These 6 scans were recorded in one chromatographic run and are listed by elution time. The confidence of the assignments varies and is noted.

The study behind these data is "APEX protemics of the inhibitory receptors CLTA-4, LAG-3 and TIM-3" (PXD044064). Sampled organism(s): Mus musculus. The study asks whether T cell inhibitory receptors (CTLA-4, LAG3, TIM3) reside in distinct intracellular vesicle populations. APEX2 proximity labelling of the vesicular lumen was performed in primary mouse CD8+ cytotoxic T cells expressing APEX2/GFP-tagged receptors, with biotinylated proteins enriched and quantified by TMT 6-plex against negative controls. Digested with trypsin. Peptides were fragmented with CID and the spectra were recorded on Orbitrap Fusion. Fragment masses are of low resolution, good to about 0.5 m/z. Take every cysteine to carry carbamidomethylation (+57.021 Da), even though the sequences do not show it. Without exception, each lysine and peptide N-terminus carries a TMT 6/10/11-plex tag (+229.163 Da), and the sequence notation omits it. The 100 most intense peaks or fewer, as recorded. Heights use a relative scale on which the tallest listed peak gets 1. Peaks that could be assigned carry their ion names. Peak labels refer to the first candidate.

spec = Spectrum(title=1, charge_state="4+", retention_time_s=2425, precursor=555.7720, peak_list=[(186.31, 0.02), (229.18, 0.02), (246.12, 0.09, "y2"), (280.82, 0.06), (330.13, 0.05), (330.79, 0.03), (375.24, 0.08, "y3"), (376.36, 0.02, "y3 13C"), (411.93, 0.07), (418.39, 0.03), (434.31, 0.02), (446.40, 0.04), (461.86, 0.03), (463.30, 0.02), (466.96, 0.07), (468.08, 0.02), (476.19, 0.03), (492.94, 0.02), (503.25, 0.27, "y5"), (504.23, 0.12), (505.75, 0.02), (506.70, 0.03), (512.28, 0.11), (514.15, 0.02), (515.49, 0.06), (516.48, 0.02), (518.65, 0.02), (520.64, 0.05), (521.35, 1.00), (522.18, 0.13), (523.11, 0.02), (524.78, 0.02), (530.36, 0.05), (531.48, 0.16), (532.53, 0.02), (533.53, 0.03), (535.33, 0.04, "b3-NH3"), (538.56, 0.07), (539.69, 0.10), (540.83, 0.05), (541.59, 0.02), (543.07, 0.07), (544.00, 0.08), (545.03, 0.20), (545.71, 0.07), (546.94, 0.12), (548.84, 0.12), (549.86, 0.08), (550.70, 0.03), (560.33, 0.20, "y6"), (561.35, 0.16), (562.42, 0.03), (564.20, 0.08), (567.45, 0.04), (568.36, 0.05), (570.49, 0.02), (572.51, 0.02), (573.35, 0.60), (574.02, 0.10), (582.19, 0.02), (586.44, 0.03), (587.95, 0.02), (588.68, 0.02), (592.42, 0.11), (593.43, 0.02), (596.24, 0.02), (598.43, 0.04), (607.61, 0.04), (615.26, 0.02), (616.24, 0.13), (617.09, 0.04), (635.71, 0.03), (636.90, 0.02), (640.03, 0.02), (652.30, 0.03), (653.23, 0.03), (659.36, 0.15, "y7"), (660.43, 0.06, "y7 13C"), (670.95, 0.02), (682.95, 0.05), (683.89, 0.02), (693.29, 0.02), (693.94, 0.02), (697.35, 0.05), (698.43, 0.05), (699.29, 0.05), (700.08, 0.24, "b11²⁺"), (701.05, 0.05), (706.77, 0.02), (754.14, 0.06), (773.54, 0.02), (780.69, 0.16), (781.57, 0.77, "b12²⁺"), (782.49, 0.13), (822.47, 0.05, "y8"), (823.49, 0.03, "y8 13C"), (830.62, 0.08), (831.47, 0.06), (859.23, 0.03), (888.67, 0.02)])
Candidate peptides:
1) NAHSATTWS[Formyl]GQYVGGAEAR (tentative)
2) NAHSAT[Formyl]TWSGQYVGGAEAR (speculative)
3) NAHSATT[Formyl]WSGQYVGGAEAR (speculative)
4) NAHS[Formyl]ATTWSGQYVGGAEAR (speculative)

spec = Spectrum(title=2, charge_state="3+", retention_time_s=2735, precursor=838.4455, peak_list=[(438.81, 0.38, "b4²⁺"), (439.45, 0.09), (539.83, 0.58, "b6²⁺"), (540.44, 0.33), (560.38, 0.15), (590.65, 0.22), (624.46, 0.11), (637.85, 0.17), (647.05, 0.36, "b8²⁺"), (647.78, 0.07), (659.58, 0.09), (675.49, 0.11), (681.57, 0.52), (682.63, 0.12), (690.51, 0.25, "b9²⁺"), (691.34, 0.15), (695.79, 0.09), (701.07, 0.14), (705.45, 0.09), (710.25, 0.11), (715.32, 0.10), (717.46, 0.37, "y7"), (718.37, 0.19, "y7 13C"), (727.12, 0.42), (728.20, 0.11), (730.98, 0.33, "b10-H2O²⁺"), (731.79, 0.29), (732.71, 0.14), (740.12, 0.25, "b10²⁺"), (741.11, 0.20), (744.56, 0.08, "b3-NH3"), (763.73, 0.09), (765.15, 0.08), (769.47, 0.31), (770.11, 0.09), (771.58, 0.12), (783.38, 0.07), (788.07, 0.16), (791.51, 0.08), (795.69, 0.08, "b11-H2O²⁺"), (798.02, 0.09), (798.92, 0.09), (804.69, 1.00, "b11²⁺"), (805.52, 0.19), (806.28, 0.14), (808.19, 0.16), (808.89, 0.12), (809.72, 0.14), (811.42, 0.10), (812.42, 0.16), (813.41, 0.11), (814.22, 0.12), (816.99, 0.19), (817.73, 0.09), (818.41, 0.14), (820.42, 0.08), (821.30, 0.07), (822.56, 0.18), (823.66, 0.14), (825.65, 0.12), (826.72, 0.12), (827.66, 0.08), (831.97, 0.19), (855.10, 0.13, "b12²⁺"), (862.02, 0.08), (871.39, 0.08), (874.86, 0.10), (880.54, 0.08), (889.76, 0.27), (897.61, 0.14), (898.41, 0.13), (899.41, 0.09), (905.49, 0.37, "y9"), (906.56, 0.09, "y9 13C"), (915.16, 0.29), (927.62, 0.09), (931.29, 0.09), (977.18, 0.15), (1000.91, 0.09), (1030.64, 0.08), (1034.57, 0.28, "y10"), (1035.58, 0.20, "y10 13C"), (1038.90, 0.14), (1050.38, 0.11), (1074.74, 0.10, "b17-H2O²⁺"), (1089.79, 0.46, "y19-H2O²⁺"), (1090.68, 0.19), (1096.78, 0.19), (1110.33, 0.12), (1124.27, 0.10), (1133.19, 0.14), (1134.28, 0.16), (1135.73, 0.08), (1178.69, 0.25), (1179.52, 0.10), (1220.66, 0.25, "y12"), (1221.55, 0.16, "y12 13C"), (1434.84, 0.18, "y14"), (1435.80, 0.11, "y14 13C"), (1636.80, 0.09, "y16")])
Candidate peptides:
1) SKSDSDTLSVETSPSSVATR with an M+1 precursor (good)
Explained intensity: 36%

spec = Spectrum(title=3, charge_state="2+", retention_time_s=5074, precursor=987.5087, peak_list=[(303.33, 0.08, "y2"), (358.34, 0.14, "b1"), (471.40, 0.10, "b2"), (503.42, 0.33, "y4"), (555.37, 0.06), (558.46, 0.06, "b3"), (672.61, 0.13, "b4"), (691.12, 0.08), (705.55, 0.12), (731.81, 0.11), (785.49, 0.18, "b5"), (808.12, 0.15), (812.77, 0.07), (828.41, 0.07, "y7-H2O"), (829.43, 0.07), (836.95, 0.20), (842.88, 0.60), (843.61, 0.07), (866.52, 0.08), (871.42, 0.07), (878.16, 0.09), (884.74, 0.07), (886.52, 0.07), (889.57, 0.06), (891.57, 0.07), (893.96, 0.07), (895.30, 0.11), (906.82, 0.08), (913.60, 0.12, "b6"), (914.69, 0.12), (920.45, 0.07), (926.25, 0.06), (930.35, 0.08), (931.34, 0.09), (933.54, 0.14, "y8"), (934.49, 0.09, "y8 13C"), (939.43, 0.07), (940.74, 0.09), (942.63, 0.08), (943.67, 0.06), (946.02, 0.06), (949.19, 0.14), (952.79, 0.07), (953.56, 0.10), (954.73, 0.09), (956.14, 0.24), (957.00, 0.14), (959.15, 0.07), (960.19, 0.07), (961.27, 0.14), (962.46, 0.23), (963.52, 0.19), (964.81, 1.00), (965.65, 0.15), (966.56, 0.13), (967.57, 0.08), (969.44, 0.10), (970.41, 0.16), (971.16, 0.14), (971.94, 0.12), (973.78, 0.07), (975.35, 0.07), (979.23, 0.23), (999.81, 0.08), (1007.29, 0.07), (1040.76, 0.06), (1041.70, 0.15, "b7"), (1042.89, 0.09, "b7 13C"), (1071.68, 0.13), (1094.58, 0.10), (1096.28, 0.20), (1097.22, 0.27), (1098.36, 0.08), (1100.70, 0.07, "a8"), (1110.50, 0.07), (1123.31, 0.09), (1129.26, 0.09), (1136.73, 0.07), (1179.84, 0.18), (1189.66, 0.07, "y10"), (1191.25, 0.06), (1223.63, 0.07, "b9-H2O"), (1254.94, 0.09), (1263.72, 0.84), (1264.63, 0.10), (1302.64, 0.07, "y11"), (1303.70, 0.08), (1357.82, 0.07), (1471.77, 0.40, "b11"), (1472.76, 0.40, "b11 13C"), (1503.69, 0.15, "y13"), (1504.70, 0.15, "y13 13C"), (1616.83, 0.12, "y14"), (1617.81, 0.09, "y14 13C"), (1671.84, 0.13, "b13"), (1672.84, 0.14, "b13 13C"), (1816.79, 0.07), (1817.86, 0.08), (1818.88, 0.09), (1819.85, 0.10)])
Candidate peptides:
1) QISNLQQSIS[Formyl]DAEQR (fair)

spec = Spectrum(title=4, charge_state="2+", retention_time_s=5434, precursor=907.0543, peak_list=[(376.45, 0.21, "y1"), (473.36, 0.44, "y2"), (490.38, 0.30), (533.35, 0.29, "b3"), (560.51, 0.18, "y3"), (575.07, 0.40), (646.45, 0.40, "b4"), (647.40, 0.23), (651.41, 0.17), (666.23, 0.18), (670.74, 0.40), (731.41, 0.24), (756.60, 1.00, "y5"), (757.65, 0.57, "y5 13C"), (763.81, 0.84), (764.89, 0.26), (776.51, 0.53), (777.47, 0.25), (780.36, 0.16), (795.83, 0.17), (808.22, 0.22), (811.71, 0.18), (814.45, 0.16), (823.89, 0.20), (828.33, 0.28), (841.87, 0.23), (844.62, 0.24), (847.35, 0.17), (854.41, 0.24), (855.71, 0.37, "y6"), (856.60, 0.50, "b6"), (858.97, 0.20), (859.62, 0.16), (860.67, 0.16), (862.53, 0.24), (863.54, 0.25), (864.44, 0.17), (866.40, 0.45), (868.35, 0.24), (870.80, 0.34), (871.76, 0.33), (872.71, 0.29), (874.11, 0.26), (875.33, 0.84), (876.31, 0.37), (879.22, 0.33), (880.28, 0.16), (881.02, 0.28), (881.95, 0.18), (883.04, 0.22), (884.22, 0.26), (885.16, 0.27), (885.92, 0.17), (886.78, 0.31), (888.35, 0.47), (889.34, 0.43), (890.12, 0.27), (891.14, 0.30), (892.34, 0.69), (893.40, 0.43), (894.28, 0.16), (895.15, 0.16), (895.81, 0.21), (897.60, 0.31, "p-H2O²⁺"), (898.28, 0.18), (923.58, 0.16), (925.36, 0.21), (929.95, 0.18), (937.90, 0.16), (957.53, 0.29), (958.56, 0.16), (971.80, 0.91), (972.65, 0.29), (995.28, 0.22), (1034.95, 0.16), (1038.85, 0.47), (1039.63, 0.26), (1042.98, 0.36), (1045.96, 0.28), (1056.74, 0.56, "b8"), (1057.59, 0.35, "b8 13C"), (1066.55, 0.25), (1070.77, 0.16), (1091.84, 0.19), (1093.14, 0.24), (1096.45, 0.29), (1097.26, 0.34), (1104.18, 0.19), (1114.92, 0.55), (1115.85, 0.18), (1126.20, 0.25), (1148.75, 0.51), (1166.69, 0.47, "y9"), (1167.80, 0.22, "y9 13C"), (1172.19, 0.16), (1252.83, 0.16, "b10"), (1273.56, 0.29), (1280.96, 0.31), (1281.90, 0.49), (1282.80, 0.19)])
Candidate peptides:
1) SSELPLTVPVSPK with an M+1 precursor (firm)
Explained intensity: 20%

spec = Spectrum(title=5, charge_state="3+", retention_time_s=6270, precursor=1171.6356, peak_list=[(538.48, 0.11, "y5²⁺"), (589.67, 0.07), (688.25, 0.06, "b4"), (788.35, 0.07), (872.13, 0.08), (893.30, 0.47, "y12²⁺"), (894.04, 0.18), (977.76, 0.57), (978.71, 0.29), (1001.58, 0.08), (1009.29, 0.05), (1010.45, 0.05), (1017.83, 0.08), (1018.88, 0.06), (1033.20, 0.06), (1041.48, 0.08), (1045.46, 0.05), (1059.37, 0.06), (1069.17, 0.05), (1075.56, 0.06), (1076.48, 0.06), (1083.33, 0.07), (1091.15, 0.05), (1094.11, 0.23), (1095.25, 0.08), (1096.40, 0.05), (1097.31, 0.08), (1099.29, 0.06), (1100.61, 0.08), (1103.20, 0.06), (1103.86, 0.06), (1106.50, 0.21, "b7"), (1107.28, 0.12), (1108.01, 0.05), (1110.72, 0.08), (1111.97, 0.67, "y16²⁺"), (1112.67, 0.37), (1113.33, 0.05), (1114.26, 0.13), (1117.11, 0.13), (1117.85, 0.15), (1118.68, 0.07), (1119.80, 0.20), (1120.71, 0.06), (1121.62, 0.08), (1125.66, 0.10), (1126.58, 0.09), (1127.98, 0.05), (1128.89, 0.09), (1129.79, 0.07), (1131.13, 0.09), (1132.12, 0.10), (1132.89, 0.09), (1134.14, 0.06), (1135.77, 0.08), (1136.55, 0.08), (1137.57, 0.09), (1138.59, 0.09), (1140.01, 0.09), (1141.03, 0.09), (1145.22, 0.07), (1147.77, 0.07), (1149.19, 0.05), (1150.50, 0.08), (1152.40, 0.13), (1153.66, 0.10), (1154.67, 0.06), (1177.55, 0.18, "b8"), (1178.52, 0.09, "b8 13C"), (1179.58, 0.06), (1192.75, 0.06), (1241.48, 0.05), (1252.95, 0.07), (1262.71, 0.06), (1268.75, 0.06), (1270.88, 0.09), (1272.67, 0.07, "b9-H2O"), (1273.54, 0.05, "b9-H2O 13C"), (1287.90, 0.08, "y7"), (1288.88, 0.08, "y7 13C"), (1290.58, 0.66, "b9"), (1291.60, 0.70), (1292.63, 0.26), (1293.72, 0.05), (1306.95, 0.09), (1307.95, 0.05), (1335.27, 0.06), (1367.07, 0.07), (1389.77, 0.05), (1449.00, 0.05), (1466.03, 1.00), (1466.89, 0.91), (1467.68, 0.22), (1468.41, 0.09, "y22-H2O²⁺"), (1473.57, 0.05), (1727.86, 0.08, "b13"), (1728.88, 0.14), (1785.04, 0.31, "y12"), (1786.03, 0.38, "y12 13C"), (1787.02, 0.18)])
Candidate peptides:
1) VTEECEEAIPQLVPIGETPDKENVK with an M+1 precursor (fair)
2) VTEECEEAIPQLVPIGETPDKEN[Deamidated]VK (speculative)

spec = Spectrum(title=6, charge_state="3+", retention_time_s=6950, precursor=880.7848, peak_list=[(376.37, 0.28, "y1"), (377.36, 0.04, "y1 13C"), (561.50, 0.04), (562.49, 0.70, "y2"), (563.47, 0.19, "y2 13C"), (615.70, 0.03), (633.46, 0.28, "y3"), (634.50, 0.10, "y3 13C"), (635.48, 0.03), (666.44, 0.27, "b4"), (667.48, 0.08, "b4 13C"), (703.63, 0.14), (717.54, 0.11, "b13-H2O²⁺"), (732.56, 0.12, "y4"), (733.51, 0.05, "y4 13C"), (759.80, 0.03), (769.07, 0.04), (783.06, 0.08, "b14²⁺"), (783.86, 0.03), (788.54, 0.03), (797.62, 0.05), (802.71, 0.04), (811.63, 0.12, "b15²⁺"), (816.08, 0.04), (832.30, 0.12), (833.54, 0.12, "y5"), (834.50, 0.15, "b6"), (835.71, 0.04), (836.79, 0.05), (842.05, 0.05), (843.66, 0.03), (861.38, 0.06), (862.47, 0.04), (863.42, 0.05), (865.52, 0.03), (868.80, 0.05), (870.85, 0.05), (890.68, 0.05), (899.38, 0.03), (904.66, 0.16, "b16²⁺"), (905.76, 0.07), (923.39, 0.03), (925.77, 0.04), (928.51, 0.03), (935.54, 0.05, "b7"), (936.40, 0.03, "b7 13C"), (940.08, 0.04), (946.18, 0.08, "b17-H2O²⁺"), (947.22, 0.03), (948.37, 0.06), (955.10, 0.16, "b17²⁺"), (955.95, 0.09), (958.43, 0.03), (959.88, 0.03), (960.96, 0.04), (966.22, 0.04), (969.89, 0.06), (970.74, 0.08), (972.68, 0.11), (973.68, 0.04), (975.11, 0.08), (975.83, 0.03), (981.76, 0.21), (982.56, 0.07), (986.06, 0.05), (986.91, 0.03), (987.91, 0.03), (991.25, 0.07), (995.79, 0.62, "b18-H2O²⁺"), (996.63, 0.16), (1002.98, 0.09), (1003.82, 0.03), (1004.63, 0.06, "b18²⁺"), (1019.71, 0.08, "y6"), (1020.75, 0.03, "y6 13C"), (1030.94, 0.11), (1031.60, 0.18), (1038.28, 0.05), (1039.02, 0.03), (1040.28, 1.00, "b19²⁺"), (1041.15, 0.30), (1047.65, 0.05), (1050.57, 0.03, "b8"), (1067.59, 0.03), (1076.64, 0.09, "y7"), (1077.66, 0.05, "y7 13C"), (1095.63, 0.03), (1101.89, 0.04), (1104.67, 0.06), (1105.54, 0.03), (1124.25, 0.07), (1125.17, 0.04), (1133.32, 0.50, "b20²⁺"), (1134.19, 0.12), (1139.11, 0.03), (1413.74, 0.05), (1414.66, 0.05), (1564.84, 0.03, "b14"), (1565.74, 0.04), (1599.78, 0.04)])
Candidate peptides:
1) YDSAPATDGS[Formyl]GTALGWTVAWK (tentative)
2) YDSAPATDGSGT[Formyl]ALGWTVAWK (speculative)
3) YDSAPATDGSGTALGWT[Formyl]VAWK (speculative)